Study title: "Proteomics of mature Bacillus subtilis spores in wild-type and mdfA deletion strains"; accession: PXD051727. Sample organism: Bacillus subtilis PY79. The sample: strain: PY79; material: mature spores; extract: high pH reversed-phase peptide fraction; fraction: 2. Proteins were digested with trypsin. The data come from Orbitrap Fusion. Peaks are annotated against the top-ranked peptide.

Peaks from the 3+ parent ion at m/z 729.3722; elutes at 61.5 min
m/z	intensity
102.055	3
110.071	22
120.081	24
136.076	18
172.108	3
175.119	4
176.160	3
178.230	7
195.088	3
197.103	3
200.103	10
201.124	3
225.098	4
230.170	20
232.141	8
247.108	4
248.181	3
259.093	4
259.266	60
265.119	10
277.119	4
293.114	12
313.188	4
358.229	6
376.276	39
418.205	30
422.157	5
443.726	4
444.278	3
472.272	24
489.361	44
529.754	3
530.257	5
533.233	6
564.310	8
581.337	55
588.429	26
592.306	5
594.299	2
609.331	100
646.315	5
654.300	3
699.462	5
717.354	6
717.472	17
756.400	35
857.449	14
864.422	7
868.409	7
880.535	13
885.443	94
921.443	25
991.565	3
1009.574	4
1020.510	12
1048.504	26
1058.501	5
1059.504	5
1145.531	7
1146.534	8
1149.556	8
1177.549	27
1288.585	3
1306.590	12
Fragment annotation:
376.276,y1
489.361,y2
588.429,y3
717.472,y4
880.535,y5
1009.574,y6
358.229,b1
472.272,b2
609.331,b3
756.400,b4
885.443,b5
1048.504,b6
1177.549,b7
1306.590,b8
699.462,y4-H2O
991.565,y6-H2O
592.306,b3-NH3
868.409,b5-NH3
1288.585,b8-H2O
444.278,a2
581.337,a3
857.449,a5
1020.510,a6
1149.556,a7
259.093,int EE
265.119,int EY-CO
277.119,int FE
293.114,int EY
422.157,int EYE
102.055,imm. E
110.071,imm. H
120.081,imm. F
136.076,imm. Y
230.170,tag ion
Ranking:
  [TMT6plex]-QNHFEYEEYEVLK[TMT6plex] | 90%
Elemental formula: C95[13C]8H150N20[15N]2O30
Monoisotopic mass: 2185.1097 Da
Precursor mass error: -6.8 ppm
Intensity explained: 74%
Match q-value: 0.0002
Order not shown by the fragments: none